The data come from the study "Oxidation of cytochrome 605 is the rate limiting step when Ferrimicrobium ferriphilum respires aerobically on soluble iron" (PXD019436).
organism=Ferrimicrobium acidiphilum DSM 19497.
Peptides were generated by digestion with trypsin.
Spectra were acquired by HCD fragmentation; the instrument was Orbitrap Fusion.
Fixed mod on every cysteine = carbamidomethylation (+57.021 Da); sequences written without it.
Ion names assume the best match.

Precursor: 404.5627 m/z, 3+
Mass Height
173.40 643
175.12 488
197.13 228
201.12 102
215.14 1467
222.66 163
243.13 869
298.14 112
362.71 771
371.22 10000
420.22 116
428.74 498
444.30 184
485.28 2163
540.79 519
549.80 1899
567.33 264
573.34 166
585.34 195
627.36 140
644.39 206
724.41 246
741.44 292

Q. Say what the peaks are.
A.
ion	m/z
y(1)	175.12
y(3)	444.30
y(3)^2	222.66
y(4)	573.34
y(5)	644.39
y(6)	741.44
y(6)^2	371.22
y(7)^2	428.74
y(8)^2	485.28
y(9)^2	549.80
b(2)	243.13
y(5)-NH3	627.36
y(6)-NH3	724.41
y(6)-NH3^2	362.71
y(7)-NH3^2	420.22
y(9)-H2O^2	540.79
a(2)	215.14
int(PAE)	298.14
int(PAEIR)	567.33

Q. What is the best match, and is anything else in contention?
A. LELDPAEIRR (99%)

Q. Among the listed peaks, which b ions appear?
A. b2.

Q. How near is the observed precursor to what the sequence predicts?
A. Calc. m/z 404.5629, error -0.6 ppm.

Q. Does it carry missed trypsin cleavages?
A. 1 found, after R9.

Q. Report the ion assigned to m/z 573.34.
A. The peak at m/z 573.34 is y(4): the last 4 residues (EIRR), charge 1+.